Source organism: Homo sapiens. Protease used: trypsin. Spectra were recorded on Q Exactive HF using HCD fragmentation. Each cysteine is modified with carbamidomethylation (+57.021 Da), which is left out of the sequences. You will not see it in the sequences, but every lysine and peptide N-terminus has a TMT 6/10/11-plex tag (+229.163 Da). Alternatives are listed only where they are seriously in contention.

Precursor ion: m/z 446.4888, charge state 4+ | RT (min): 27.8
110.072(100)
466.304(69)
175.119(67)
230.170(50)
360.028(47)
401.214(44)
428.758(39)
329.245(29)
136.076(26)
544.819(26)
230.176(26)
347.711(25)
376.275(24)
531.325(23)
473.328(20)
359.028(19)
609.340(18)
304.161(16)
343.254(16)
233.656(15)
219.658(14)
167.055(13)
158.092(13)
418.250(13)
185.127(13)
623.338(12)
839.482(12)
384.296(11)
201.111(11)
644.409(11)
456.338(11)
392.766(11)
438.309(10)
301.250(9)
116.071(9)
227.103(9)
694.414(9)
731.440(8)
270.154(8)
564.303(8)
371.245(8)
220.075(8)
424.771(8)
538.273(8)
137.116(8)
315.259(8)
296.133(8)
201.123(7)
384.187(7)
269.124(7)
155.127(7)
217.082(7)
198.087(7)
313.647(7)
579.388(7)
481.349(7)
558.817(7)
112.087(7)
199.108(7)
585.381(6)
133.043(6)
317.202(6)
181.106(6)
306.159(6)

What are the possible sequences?
LIERDPYEHPER
Confidence: 99%

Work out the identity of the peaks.
110.072 immonium H; 112.087 immonium R-NH3; 136.076 immonium Y; 158.092 y1-NH3; 175.119 y1; 201.111 y3++; 230.170 intact tag; 304.161 y2; 315.259 a1; 343.254 b1; 371.245 b4++; 384.187 y3-NH3; 401.214 y3; 428.758 b5++; 456.338 b2; 538.273 y4; 558.817 b7++; 585.381 b3; 623.338 b8++; 839.482 b5-NH3

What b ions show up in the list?
b1, b2, b3, b4, b5, b7 and b8.